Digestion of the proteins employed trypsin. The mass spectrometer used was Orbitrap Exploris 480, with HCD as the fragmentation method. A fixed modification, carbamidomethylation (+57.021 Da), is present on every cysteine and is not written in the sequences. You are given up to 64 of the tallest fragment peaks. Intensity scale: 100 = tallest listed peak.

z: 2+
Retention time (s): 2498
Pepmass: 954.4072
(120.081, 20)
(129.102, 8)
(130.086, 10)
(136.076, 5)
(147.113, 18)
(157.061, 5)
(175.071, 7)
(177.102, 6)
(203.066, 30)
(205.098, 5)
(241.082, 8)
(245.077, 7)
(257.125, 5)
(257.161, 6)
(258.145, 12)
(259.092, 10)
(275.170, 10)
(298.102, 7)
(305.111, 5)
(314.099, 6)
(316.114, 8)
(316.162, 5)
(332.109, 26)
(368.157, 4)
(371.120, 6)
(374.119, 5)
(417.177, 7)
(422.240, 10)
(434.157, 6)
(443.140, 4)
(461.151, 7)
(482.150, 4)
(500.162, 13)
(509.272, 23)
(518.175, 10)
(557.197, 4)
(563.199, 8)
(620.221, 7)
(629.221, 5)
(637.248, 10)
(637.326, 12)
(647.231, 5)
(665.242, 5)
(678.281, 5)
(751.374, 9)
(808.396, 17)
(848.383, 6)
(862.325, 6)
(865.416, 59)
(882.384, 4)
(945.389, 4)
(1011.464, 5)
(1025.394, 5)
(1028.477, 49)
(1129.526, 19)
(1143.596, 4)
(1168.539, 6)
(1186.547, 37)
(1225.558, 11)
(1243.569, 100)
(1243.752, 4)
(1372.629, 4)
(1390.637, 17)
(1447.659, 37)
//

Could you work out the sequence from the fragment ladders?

Precursor m/z 954.4072, charge 2+, neutral mass 1906.800 Da.

For the y series, read from the C-terminus and start from water plus a proton (19.018):
y1 147.113: +128.095 = K
y2 275.170: +128.057 = Q
y3 422.240: +147.070 = F
y4 509.272: +87.032 = S
y5 637.326: +128.054 = Q
y6 751.374: +114.048 = N
y7 808.396: +57.022 = G
y8 865.416: +57.020 = G
y9 1028.477: +163.061 = Y
y10 1129.526: +101.049 = T
y11 1186.547: +57.021 = G
y12 1243.569: +57.022 = G
y13 1390.637: +147.068 = F
y14 1447.659: +57.022 = G
From the final y ion to the whole peptide (MH+): 460.15 = residues not identified by this step

b series, read from the N-terminus, starting from a proton (1.007):
b2 203.066: +202.059 = a gap that may be A + M, or D + S (this step gives no order)
b3 332.109: +129.043 = E
b4 461.151: +129.042 = E
b5 518.175: +57.024 = G
b6 665.242: +147.067 = F

Together the steps give {202.059}EEGFGGTYGGNQSFQK, with each open stretch written as its mass.

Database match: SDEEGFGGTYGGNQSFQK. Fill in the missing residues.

202.059 Da is SD, whose residues add up to 202.059.
Total: 1906.797 Da calculated, 1906.800 Da from the precursor.

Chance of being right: 99%
Peak assignments: 120.081 [immonium F]; 129.102 [y1-H2O]; 130.086 [y1-NH3]; 136.076 [immonium Y]; 147.113 [y1]; 175.071 [a2]; 177.102 [internal-GF-CO]; 203.066 [b2]; 205.098 [internal-GF]; 241.082 [internal-EE-H2O]; 245.077 [internal-DE]; 257.161 [y2-H2O]; 258.145 [y2-NH3]; 259.092 [internal-EE]; 275.170 [y2]; 298.102 [internal-EEG-H2O]; 314.099 [b3-H2O]; 316.114 [internal-EEG]; 332.109 [b3]; 374.119 [internal-DEE]; 422.240 [y3]; 443.140 [b4-H2O]; 461.151 [b4]; 500.162 [b5-H2O]; 509.272 [y4]; 518.175 [b5]; 637.248 [a6]; 637.326 [y5]; 647.231 [b6-H2O]; 665.242 [b6]; 751.374 [y6]; 808.396 [y7]; 848.383 [y8-NH3]; 862.325 [b9-H2O]; 865.416 [y8]; 1028.477 [y9]; 1129.526 [y10]; 1168.539 [y11-H2O]; 1186.547 [y11]; 1225.558 [y12-H2O]; 1243.569 [y12]; 1372.629 [y13-H2O]; 1390.637 [y13]; 1447.659 [y14]